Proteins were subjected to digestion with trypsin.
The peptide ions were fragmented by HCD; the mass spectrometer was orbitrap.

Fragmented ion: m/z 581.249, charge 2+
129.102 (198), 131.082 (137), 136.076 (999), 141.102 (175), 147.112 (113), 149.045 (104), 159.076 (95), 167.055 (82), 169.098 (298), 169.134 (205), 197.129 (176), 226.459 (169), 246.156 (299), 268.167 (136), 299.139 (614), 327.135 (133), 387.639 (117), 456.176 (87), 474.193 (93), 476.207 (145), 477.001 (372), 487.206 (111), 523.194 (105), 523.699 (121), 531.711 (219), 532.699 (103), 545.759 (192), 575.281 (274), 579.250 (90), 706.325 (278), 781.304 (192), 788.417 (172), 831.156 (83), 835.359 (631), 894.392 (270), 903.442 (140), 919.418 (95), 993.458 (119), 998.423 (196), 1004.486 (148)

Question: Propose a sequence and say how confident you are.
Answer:
1. YYEMVDDAR 99%

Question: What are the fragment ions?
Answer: 136.076 [imm. Y], 246.156 [y2], 299.139 [a2], 327.135 [b2], 456.176 [b3], 476.207 [y4], 575.281 [y5], 706.325 [y6], 835.359 [y7], 998.423 [y8]

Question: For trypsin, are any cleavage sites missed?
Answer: The peptide contains none.